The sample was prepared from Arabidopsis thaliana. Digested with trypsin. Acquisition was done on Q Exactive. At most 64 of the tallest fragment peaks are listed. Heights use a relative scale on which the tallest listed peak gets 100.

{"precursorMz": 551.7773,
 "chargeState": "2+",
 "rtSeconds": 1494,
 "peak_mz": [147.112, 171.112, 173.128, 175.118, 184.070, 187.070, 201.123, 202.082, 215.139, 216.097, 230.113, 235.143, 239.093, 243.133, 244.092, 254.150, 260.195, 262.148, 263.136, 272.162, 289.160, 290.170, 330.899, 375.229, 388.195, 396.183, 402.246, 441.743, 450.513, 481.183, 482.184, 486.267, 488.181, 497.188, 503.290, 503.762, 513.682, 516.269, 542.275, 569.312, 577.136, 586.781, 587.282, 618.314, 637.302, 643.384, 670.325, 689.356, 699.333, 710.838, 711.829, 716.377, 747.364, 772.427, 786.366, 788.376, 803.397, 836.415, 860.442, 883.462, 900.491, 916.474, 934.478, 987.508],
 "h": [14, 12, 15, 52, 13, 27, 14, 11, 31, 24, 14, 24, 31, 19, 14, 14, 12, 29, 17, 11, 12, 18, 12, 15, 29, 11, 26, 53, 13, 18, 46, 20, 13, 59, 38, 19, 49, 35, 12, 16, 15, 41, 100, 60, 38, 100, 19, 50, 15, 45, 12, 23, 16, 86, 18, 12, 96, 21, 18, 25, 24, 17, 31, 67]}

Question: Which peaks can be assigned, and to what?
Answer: y_1 = 175.12, y_2 = 262.15, y_3 = 375.23, y_4 = 503.29, y_5 = 618.31, y_6 = 689.36, y_7 = 803.40, y_8 = 916.47, b_2 = 187.07, y_4-NH3 = 486.27, y_7-NH3 = 786.37, b_4-H2O = 396.18, a_3 = 272.16

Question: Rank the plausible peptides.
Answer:
1. EGINADQLSR [firm]

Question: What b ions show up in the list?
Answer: b2.

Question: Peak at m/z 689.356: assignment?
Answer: That's y_6 at m/z 689.356, in other words the last 6 residues (ADQLSR), charge 1+.

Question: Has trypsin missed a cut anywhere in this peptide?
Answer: None present.

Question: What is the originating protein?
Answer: Nuclear pore complex protein NUP93B (NUP93B, F4J284), residues 70 to 79 (not unique: other genes encoding it, 3).